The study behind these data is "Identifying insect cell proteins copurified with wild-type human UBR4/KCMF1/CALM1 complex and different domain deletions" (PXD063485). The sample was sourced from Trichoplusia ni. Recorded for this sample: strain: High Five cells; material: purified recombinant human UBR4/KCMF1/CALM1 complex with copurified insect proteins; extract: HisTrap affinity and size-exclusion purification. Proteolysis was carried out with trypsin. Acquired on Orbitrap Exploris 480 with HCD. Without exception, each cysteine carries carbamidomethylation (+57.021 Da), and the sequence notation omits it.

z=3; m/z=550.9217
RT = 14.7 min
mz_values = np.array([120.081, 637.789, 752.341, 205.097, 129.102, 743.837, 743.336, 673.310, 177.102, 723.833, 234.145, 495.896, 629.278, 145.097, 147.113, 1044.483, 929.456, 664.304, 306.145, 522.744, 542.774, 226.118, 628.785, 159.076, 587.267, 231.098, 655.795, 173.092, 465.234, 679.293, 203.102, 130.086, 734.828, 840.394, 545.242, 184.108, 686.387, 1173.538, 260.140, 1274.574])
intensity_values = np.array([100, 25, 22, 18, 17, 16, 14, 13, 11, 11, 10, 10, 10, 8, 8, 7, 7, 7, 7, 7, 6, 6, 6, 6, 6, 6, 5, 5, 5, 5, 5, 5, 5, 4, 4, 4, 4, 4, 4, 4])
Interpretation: FGTATEDSSNRNHSK
Estimated confidence: 0.99
Modified residues: none; Theoretical neutral mass: 1649.7394 Da; Precursor error: +2.4 ppm; Bond coverage: 9 of 14; Stretches of unproven order: S8-H13
Peaks accounted for: 120.08 [immonium F] | 129.10 [y1-H2O+] | 130.09 [y1-NH3+] | 145.10 [int(TA-CO)] | 147.11 [y1+] | 159.08 [int(GT)] | 173.09 [int(TA)] | 177.10 [a2+] | 203.10 [int(TE-CO)] | 205.10 [b2+] | 231.10 [int(TE)] | 234.15 [y2+] | 306.15 [b3+] | 465.23 [y8++] | 522.74 [y9++] | 545.24 [p-NH3+++] | 587.27 [y10++] | 628.79 [y11-H2O++] | 629.28 [y11-NH3++] | 637.79 [y11++] | 664.30 [y12-H2O++] | 673.31 [y12++] | 723.83 [y13++] | 743.34 [y14-H2O++] | 743.84 [y14-NH3++] | 752.34 [y14++] | 929.46 [y8+] | 1044.48 [y9+] | 1274.57 [y11+]